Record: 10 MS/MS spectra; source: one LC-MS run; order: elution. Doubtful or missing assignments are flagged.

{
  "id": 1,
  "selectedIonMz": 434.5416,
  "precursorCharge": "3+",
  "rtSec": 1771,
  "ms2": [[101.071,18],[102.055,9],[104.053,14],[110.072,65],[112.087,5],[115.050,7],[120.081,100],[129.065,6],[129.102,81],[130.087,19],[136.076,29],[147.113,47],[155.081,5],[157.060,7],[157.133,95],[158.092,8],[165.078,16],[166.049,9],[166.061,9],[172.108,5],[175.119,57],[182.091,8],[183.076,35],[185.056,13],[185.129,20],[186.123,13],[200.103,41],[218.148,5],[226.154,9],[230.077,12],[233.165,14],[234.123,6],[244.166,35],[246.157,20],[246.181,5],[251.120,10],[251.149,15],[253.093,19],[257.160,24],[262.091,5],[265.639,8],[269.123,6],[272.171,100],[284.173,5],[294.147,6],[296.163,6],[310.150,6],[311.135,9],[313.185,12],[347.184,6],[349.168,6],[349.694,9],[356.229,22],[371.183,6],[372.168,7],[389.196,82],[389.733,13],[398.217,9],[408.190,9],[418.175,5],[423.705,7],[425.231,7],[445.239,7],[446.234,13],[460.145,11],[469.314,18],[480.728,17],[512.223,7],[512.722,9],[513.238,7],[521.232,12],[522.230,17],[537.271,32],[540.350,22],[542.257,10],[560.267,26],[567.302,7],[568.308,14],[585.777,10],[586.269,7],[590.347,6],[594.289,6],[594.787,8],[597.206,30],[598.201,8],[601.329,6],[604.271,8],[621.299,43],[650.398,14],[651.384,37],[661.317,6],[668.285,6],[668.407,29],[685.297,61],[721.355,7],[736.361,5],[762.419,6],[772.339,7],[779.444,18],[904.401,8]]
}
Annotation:
101.07 immonium Q
110.07 immonium H
120.08 immonium F
129.10 y1-H2O
130.09 y1-NH3
147.11 y1
226.15 y2-H2O
233.17 a2
244.17 y2
398.22 b3
445.24 y4
512.22 y9-H2O^2
512.72 y9-NH3^2
513.24 b4
521.23 y9^2
542.26 y5-H2O
560.27 y5
661.32 y6
772.34 y7-NH3
904.40 y8
Interpretation: FIHDQTS(fo)SNPK (0.70); FIHDQTSS(fo)NPK (0.05); another sequence or form (0.25)
Localization is not certain.

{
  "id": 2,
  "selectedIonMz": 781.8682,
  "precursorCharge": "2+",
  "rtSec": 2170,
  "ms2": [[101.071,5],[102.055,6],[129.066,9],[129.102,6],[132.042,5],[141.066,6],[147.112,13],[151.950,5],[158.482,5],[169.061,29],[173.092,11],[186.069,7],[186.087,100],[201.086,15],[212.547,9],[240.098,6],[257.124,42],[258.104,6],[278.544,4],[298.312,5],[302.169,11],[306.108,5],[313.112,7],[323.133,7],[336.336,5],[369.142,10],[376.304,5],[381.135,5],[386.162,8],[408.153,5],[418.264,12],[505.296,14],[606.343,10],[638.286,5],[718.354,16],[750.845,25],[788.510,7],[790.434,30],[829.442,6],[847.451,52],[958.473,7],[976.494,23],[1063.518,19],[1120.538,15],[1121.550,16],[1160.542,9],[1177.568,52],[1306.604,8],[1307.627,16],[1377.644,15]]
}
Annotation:
101.07 immonium Q
102.06 immonium E
129.10 y1-H2O
147.11 y1
169.06 b2-NH3
173.09 internal AE-CO
186.09 b2
201.09 internal AE
240.10 b3-NH3
257.12 b3
369.14 b4-NH3
386.16 b4
418.26 y4
505.30 y5
606.34 y6
790.43 y8
829.44 y9-H2O
847.45 y9
958.47 y10-H2O
976.49 y10
1063.52 y11
1120.54 y12
1121.55 y12+i
1160.54 y13-NH3
1177.57 y13
1306.60 y14
1377.64 y15
Interpretation: GQAEGGSEGPSTSGTLK (0.99)
Mods: none
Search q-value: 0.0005
Source protein: Band 3 anion transport protein (Slc4a1, P04919)
Position in protein: 216-232
Specificity: one end was not made by the enzyme

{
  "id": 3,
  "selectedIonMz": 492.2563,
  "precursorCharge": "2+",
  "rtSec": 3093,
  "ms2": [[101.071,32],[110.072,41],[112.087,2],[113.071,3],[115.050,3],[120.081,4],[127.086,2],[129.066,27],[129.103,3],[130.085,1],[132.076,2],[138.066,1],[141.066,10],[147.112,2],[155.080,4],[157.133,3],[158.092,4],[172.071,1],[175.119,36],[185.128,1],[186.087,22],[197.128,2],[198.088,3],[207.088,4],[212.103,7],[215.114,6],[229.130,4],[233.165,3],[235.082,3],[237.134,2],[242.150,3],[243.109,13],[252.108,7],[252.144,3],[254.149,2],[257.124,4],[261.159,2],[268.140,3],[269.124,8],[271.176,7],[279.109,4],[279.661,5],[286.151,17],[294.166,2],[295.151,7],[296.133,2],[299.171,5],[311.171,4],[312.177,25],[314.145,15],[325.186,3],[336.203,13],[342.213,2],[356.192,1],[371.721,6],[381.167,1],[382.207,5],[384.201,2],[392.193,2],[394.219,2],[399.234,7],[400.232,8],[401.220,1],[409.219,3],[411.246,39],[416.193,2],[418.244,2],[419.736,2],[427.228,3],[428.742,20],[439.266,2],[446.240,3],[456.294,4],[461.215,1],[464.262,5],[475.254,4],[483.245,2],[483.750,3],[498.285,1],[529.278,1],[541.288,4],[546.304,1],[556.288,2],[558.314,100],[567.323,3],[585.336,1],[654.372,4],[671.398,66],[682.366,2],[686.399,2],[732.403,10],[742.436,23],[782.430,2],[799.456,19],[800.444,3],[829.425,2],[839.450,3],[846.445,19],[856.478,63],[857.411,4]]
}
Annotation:
110.07 immonium H
112.09 immonium R-NH3
120.08 immonium F
158.09 y1-NH3
175.12 y1
229.13 y2-NH3
235.08 b2-NH3
252.11 b2
342.21 y3-NH3
381.17 b3-H2O
439.27 y4-NH3
456.29 y4
567.32 y5-H2O
585.34 y5
732.40 y6
829.43 y7-NH3
846.45 y7
Interpretation: HNFT(fo)PLAR (0.75); another sequence or form (0.25)

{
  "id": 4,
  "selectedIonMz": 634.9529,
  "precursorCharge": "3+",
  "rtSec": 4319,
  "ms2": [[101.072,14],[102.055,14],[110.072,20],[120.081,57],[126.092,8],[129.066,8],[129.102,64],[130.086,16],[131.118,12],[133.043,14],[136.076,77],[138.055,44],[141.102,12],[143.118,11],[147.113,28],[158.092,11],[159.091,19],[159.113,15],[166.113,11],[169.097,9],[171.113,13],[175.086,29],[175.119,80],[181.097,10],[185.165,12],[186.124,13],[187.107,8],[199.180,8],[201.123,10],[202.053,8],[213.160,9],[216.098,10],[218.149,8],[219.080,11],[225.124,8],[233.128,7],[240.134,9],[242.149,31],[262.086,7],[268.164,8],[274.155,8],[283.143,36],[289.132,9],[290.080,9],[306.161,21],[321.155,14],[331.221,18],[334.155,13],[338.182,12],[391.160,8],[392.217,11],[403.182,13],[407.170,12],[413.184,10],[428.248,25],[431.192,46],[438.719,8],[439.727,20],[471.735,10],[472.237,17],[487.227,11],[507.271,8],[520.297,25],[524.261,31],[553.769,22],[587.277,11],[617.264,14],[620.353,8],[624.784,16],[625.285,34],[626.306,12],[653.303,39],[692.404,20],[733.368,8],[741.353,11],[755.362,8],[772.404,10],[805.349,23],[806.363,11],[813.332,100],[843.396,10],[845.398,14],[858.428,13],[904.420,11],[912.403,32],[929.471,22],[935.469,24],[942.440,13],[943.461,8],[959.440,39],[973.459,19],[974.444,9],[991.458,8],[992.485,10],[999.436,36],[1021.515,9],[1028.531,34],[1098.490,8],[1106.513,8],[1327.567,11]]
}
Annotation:
102.06 immonium E
133.04 immonium C(cam)
136.08 immonium Y
158.09 y1-NH3
159.09 immonium W
175.12 y1
219.08 b2
321.16 y2-NH3
338.18 y2
391.16 b4
403.18 b8^2
407.17 y5^2
487.23 b10-H2O^2
524.26 y3
617.26 b12-NH3^2
653.30 y4
741.35 b8-CH4SO
805.35 b8
813.33 y5
904.42 b9
912.40 y6
991.46 b10
999.44 y7
1098.49 y8
1327.57 y11
Interpretation: AM(ox)TAK(cam)GGDVSVC(cam)EWYR (0.65); another sequence or form (0.35)

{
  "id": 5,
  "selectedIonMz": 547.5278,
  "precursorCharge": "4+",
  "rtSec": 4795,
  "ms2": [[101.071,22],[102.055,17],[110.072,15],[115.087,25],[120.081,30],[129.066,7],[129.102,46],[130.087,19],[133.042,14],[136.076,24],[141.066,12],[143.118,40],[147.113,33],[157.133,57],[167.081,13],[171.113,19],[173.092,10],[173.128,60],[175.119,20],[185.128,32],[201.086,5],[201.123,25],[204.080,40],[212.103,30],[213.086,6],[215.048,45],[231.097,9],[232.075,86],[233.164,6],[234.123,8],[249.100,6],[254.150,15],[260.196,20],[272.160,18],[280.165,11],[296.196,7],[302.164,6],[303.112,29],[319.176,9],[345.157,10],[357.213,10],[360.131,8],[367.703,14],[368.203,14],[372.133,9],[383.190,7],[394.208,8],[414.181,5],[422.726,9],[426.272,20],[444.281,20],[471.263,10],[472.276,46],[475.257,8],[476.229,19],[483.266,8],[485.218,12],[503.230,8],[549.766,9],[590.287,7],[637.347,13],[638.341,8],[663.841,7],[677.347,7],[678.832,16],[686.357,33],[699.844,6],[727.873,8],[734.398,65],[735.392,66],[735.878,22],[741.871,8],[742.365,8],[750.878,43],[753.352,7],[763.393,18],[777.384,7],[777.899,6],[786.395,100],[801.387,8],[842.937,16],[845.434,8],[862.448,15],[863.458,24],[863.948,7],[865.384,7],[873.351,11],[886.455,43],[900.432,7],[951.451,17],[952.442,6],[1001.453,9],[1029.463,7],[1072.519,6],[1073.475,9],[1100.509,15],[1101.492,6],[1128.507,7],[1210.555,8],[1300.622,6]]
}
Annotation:
102.06 immonium E
129.10 y1-H2O
130.09 y1-NH3
133.04 immonium C(cam)
147.11 y1
204.08 a2
232.08 b2
254.15 internal ALS-H2O
260.20 y2
272.16 internal ALS
303.11 b3
345.16 internal C(cam)AL
426.27 y4-H2O
444.28 y4
485.22 b5-H2O
503.23 b5
677.35 y12-H2O^2
686.36 y12^2
741.87 y13-H2O^2
742.37 y13-NH3^2
750.88 y13^2
777.38 y14-H2O^2
786.40 y14^2
842.94 y15^2
886.46 y16^2
Interpretation: AC(cam)ALSIAES(fo)C(cam)RPGDKVPSIK (0.45); AC(cam)ALSIAESC(cam)RPGDKVPS(fo)IK (0.30); AC(cam)ALSIAESC(cam)RPGDK(fo)VPSIK (0.05); another sequence or form (0.20)
Localization is not certain.
Source protein: Succinate dehydrogenase [ubiquinone] flavoprotein subunit, mitochondrial (Sdha, Q8K2B3)
Position in protein: 466-485

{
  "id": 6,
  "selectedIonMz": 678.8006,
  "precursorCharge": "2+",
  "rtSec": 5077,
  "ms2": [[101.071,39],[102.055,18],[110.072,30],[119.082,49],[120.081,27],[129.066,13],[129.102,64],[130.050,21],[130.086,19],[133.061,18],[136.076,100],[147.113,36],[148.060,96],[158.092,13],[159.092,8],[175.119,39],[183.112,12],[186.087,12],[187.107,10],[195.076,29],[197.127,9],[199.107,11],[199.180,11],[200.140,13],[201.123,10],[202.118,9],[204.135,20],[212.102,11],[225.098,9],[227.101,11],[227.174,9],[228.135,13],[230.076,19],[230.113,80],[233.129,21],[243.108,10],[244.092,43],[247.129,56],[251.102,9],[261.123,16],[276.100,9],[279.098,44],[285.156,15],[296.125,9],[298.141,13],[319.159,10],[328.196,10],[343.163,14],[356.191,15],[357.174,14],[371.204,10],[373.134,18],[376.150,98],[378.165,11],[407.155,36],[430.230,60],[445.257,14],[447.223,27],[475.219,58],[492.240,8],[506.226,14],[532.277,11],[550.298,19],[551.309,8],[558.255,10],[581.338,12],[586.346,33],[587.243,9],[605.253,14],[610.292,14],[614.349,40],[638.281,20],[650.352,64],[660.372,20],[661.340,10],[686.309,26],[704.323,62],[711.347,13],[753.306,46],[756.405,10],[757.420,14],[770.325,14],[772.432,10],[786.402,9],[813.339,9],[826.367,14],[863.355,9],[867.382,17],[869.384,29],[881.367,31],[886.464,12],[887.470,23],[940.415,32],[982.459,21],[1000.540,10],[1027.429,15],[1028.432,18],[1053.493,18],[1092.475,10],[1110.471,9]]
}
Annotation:
101.07 immonium Q
102.06 immonium E
130.05 y1-H2O
136.08 immonium Y
148.06 y1
202.12 a2
212.10 b2-H2O
230.11 b2
247.13 y2
343.16 internal DQV
357.17 y3-H2O
376.15 internal PYD
378.17 internal YDV
407.16 internal YDQ
475.22 internal PYDV
506.23 internal VYDQ
587.24 b5-H2O
605.25 b5
638.28 internal PYDVY
686.31 b6-H2O
704.32 b6
753.31 internal PYDVYD
867.38 b7
1110.47 b9
Interpretation: TQPYDVYDQVE (0.99)
Mods: none
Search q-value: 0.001
Source protein: NADH dehydrogenase [ubiquinone] iron-sulfur protein 2, mitochondrial (Ndufs2, Q91WD5)
Position in protein: 305-315
Specificity: one end was not made by the enzyme

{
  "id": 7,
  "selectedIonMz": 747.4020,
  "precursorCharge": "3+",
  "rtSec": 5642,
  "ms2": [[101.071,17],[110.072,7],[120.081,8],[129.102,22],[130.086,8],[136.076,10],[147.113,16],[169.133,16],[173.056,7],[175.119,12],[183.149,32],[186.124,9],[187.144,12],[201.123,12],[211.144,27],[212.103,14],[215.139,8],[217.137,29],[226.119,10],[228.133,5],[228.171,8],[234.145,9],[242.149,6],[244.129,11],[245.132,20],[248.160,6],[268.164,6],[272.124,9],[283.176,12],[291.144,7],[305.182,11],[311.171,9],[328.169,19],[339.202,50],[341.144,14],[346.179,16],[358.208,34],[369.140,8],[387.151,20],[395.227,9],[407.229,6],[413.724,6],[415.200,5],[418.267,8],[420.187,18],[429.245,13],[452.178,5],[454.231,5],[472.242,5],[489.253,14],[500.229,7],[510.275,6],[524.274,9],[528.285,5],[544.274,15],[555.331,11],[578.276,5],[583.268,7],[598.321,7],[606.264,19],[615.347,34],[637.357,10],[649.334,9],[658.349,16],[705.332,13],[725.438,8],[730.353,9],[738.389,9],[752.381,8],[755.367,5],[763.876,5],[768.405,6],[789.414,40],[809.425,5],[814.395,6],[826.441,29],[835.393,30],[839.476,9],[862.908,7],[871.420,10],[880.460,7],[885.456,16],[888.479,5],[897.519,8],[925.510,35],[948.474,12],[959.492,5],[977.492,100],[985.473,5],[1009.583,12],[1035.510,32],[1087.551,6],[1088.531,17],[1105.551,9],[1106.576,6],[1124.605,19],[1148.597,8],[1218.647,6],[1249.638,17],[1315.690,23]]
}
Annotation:
101.07 immonium Q
120.08 immonium F
129.10 y1-H2O
130.09 y1-NH3
147.11 y1
212.10 internal PGG
226.12 internal APG
228.13 b4-H2O^2
248.16 y2
268.16 b2-NH3
311.17 internal PGGV
339.20 internal PLQ
341.14 internal PQD
395.23 y3
413.72 b9^2
454.23 internal PQDL
489.25 y8^2
524.27 y4
544.27 y9-H2O^2
583.27 internal PQDLE
598.32 b6-NH3
615.35 b6
637.36 y5
658.35 y11^2
752.38 y6
826.44 b9
897.52 a10
925.51 b10
959.49 y8-H2O
977.49 y8
1087.55 y9-H2O
1088.53 y9-NH3
1105.55 y9
1218.65 y10
1315.69 y11
Interpretation: VK(cam)TSAAPGGVPLQPQDLEFTK (0.45); (cam)-VKTSAAPGGVPLQPQDLEFTK (0.10); another sequence or form (0.45)
Localization is not certain.

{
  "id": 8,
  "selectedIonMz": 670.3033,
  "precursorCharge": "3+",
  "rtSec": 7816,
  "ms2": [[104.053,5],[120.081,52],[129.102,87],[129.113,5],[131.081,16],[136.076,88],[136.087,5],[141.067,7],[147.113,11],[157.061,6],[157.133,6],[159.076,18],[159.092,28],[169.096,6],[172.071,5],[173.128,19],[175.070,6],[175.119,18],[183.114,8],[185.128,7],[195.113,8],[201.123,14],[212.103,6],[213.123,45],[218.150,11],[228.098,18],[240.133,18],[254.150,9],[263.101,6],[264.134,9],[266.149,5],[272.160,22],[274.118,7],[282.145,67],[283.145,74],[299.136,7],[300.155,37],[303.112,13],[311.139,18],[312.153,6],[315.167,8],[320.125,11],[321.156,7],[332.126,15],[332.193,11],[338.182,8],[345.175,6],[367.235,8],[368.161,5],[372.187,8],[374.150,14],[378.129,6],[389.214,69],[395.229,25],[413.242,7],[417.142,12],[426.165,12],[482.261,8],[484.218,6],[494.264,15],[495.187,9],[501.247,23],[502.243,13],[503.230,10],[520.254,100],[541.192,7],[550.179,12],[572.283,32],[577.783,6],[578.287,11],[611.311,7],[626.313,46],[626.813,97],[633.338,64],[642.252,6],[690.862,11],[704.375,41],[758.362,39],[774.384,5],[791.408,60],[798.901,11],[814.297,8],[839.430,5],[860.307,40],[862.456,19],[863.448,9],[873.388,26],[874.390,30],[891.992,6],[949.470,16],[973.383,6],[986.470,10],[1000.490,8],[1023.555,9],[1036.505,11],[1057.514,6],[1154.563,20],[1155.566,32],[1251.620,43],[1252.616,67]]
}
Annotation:
104.05 immonium M
120.08 immonium F
129.10 y1-H2O
136.08 immonium Y
147.11 y1
195.11 y4^2
201.12 y2-NH3
218.15 y2
254.15 internal SAI-H2O
272.16 internal SAI
283.15 a2
303.11 internal MGN
311.14 b2
315.17 y3-NH3
320.13 internal S(fo)FG
332.19 y3
372.19 y4-NH3
374.15 internal MGNA
378.13 internal FDS(fo)
389.21 y4
426.17 b3
503.23 y5-NH3
520.25 y5
541.19 b4
633.34 y6
704.38 y7
774.38 y8-NH3
791.41 y8
860.31 b7
949.47 y10
1036.51 y11
Interpretation: YFDS(fo)FGDLSSASAIMGNAK (0.75); another sequence or form (0.25)

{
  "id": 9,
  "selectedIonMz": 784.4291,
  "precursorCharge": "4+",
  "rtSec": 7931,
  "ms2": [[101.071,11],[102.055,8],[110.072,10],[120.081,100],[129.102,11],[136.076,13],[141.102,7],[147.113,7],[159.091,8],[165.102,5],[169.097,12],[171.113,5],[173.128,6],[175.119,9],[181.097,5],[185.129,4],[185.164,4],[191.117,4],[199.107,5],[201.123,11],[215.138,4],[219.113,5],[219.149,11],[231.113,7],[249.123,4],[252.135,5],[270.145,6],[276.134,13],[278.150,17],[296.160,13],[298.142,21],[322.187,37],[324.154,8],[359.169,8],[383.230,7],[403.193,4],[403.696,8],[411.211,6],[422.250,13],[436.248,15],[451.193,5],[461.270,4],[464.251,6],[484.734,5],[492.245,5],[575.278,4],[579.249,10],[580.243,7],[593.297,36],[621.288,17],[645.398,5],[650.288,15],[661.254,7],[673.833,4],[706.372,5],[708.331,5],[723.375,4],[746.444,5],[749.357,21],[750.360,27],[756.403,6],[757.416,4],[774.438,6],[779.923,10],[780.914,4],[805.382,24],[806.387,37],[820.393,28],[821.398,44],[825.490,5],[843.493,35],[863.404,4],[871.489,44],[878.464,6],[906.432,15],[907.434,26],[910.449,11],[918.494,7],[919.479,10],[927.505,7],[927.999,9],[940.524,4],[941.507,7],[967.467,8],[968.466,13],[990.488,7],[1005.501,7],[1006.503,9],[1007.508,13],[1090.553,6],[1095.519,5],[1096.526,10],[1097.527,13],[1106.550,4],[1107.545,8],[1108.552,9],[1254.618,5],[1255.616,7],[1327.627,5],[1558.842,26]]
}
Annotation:
101.07 immonium Q
102.06 immonium E
110.07 immonium H
120.08 immonium F
129.10 y1-H2O
136.08 immonium Y
147.11 y1
159.09 immonium W
185.13 b2
252.14 internal TPA-H2O
270.15 internal TPA
278.15 internal PPT-H2O
296.16 internal PPT
298.14 internal PAE
436.25 y8^2
461.27 y4
464.25 internal PPTPA
593.30 internal PPTPAE
645.40 y6
757.42 y7-NH3
774.44 y7
779.92 b13^2
871.49 y8
918.49 b16-H2O^2
927.51 b16^2
928.00 b16^2+i
990.49 b8
1558.84 b13
Interpretation: LATFWHYAKVELVPPTPAEIPT(fo)AIQSVK (0.20); LATFWHYAKVELVPPT(fo)PAEIPTAIQSVK (0.15); another sequence or form (0.65)
Localization is not certain.

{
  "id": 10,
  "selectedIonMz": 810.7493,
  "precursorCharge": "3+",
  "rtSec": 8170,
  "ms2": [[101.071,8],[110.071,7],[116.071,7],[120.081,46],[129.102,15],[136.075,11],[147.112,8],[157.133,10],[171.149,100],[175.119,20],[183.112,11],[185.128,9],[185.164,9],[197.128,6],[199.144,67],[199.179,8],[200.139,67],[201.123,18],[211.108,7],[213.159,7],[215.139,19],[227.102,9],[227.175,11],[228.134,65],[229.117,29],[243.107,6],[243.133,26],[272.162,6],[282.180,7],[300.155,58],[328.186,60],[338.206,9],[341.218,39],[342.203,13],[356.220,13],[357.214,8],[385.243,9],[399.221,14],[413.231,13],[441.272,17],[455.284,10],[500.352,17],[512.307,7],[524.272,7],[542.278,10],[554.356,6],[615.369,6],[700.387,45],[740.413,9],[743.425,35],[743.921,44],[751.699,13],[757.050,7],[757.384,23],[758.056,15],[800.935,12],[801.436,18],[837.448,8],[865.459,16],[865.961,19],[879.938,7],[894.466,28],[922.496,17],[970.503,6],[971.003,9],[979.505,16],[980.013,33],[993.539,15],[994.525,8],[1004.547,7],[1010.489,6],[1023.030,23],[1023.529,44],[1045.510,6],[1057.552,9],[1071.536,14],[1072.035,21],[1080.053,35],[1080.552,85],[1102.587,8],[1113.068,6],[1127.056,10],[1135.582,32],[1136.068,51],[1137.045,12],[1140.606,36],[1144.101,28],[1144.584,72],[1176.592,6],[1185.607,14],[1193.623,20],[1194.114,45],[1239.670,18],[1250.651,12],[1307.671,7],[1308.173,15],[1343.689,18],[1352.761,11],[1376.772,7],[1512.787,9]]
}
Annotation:
110.07 immonium H
120.08 immonium F
129.10 y1-H2O
147.11 y1
200.14 a2
211.11 b2-NH3
228.13 b2
341.22 b3
357.21 y3-H2O
700.39 y6
837.45 y7
894.47 y8
971.00 b19^2
993.54 y9
1045.51 y20^2
1140.61 y10
1239.67 y11
1352.76 y12
1512.79 y13
Interpretation: NLLAGGFGGMC(cam)LVFVGHPLDT(fo)VK (0.85); another sequence or form (0.15)
Mods: carbamidomethylation on C11 and formylation on T21
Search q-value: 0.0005
Source protein: Mitochondrial carnitine/acylcarnitine carrier protein (Slc25a20, Q9Z2Z6)
Position in protein: 13-35

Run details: Sample: Mus musculus. Recorded for this sample: genotype: wild type; material: heart; extract: integral membrane fraction (carbonate-extracted); time: adult. enzyme=trypsin.